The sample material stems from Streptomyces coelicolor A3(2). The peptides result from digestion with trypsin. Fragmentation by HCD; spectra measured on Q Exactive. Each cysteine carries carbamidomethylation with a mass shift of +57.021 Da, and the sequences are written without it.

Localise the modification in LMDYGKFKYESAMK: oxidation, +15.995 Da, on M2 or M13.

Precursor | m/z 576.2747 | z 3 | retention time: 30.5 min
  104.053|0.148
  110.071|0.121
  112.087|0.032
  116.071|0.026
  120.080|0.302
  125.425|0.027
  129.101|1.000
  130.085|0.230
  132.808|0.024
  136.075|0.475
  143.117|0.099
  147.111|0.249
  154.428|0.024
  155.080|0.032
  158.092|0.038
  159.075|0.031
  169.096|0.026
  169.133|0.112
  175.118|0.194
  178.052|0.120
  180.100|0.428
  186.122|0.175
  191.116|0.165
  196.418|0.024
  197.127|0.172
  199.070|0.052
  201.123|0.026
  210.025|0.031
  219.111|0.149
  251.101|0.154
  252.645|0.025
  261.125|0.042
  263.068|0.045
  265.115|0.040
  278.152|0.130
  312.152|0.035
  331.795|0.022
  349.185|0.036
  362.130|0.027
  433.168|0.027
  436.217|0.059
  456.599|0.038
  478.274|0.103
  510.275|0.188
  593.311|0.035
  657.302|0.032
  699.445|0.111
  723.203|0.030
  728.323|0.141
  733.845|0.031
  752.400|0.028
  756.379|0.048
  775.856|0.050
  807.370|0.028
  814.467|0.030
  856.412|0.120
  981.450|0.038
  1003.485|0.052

On the basis of y2 at 278.152, y6 at 728.323 and y7 at 856.412, the site that fits is M2, not M13. Result: site M2, LM(+15.99)DYGKFKYESAMK.

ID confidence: 99%
Annotation: 104.053 [M immonium] | 120.080 [F immonium] | 129.101 [y1-H2O] | 130.085 [y1-NH3] | 136.075 [Y immonium] | 147.111 [y1] | 197.127 [b2-CH4SO] | 261.125 [b2] | 278.152 [y2] | 312.152 [b3-CH4SO] | 349.185 [y3] | 436.217 [y4] | 728.323 [y6] | 733.845 [y12^2] | 807.370 [y13^2] | 856.412 [y7] | 1003.485 [y8]